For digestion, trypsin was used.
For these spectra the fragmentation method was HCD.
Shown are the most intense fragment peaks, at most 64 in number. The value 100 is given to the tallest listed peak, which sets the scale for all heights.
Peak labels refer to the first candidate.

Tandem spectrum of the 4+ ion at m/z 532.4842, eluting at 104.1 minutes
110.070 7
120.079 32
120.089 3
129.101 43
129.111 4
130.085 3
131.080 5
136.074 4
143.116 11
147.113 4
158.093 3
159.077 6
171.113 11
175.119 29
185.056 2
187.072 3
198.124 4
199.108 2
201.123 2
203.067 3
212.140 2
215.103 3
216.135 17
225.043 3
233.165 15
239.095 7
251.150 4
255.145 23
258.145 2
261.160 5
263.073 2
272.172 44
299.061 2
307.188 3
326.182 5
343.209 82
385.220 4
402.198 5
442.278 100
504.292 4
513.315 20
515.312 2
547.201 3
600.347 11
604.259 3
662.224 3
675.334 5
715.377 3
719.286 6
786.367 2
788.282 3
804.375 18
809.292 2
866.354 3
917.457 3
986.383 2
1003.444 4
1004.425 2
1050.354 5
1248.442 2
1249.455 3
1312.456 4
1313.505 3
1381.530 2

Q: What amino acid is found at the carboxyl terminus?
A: R, arginine.

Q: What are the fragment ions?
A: y4 442.278, y3 343.209, y2 272.172, imm F 120.079, y1 175.119, b3-H2O 255.145, y5 513.315, b2 216.135, y6 600.347, internal-AV 171.113, imm H 110.070, internal-SA 159.077, b7 719.286, b4 402.198, y3-NH3 326.182, b2-H2O 198.124, internal-GE 187.072, y1-NH3 158.093, y7 715.377, b8 866.354, internal-DFHM[Oxidation] 547.201, b11-NH3 isotope 1249.455, b6 604.259, internal-SD 203.067, b11-NH3 1248.442, internal-SD-H2O 185.056, internal-SAV 258.145, b9-NH3 986.383, b2-NH3 199.108

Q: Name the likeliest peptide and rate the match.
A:
#1 SKGESDDFHM[Oxidation]DFDSAVAPR 0.99

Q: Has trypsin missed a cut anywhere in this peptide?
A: 1 altogether: after K2.

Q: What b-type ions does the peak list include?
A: b2, b4, b6, b7 and b8.